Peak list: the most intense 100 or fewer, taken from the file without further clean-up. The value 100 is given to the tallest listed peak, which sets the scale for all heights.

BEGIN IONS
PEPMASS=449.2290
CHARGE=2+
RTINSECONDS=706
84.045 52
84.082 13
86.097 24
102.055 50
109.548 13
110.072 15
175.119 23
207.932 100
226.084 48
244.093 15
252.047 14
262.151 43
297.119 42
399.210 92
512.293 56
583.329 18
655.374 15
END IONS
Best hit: ENAAIHSR [99%]
PTMs: none
Elemental formula: C36H60N14O13
Theoretical neutral mass: 896.4464 Da
Error: -3.3 ppm
Matched intensity: 76%
Stretches of unproven order: E1-N2
Fragment matches: y1 at 175.119, y2 at 262.151, y3 at 399.210, y4 at 512.293, y5 at 583.329, b2 at 244.093, b2-18 at 226.084, b3-18 at 297.119, a1 at 102.055, immonium E-18 at 84.045, immonium L/I at 86.097, immonium H at 110.072

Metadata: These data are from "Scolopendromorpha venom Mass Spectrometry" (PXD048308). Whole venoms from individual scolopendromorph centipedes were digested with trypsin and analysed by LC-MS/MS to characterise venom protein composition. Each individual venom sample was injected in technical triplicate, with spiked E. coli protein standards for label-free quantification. Recorded for this sample: organism: Hemiscolopendra marginata; material: whole venom; extract: tryptic digest with spiked E. coli protein standards. The peptides result from digestion with trypsin. Recorded on Q Exactive HF.